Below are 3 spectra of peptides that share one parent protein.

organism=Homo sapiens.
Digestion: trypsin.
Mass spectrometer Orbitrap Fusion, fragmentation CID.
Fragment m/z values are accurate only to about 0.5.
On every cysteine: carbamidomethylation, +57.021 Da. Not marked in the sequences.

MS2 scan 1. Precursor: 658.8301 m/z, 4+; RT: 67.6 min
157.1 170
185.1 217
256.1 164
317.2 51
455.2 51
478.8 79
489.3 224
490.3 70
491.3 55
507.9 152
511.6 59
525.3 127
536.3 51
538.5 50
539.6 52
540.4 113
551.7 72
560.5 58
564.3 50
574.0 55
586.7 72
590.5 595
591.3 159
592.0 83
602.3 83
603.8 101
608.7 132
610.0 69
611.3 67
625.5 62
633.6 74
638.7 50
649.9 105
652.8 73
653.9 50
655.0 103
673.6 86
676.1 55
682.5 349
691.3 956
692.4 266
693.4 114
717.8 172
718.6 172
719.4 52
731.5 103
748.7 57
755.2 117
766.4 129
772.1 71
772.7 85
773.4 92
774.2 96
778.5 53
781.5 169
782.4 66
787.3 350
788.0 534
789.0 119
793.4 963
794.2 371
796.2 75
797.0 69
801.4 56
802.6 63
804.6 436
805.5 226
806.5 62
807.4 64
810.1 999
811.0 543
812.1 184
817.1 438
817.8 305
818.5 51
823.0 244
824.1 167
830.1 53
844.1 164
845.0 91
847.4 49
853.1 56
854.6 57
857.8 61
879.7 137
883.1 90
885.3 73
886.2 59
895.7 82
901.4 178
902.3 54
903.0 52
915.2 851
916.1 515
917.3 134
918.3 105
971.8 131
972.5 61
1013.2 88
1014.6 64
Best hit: ALAPADLM[+15.9949]EHHSGSQGPLLTTGDLGK
ID confidence: very strong
Peak labels: a2 157.1, b2 185.1, b3 256.1, y3 317.2, y5 489.3, y5+i 490.3, y10^2 507.9, y11^2 536.3, y6 590.5, y6+i 591.3, y7 691.3, y7+i 692.4, b8-H2O or b15^2 781.5, y23^3 793.4, y8 804.6, y8+i 805.5, b16^2 810.1, y24^3 817.1, y17-H2O^2 844.1, y17^2 853.1, b18^2 915.2, b19^2 971.8, b20-H2O^2 1013.2, y10 1014.6

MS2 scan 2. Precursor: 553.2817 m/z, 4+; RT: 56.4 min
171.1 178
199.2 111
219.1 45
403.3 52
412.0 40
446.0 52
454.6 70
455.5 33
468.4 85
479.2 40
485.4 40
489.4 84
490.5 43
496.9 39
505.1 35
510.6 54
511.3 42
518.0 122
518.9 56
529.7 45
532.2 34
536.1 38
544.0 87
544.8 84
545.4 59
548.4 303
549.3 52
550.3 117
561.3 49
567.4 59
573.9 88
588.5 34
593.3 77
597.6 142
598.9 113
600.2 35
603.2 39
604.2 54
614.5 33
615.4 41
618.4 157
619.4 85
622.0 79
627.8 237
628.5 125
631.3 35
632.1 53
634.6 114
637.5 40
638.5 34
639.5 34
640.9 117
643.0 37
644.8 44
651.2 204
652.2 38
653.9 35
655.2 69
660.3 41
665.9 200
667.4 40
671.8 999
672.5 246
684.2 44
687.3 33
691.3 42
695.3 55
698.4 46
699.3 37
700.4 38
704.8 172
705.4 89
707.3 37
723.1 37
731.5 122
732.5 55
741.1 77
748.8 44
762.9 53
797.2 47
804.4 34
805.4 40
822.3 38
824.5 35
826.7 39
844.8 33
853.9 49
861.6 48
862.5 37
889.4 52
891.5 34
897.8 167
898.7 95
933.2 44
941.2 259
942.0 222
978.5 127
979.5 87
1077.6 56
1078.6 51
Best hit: VVMSSGGHQHLVSCLETLQK
ID confidence: very strong
Peak labels: b2 199.2, y4 489.4, b6 561.3, y16^3 598.9, y5 618.4, y17^3 627.8, b13^2 660.3, y18^3 671.8, y19^3 704.8, y6 731.5, y6+i 732.5, y7 891.5, y16^2 897.8, y17^2 941.2, y8 978.5, y8+i 979.5, y9 1077.6

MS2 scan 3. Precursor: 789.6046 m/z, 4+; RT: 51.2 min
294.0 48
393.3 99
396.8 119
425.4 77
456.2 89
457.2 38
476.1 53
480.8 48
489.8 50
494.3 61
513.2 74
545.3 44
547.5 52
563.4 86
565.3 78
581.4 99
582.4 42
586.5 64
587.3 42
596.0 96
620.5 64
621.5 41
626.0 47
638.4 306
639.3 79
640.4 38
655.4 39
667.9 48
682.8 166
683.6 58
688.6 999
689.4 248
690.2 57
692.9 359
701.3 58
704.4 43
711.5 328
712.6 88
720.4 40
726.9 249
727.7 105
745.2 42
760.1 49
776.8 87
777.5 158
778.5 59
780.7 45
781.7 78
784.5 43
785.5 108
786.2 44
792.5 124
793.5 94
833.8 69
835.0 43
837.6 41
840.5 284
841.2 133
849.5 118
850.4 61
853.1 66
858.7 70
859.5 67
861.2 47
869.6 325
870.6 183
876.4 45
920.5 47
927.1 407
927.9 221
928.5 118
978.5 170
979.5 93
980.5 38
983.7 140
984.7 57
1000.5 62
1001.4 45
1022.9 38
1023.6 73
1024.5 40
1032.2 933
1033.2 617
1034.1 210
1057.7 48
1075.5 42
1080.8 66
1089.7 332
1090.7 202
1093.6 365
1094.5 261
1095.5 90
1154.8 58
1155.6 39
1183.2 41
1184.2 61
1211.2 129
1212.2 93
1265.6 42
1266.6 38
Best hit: HGVVTSGPGGEDPLDGQMGVSTNSSSHPM[+15.9949]SSK
ID confidence: very strong
Peak labels: b4 393.3, b9^2 396.8, b5 494.3, b6-H2O 563.4, y5 565.3, b6 581.4, b6+i 582.4, b13^2 596.0, b7 638.4, b7+i 639.3, y20^3 688.6, y14^2 711.5, y21^3 726.9, y15^2 776.8, precursor-H2O^4 785.5, b9 792.5, y16^2 841.2, b10 849.5, b10+i 850.4, y17^2 869.6, y8 876.4, y18^2 927.1, b11 978.5, b11+i 979.5, y19^2 983.7, y20^2 1032.2, b12-H2O 1075.5, y21^2 1089.7, b12 1093.6, b12+i 1094.5, b25^2 1184.2, y24^2 1211.2, y12 1265.6, y12+i 1266.6

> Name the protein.
Mediator of RNA polymerase II transcription subunit 1 (MED1, Q15648).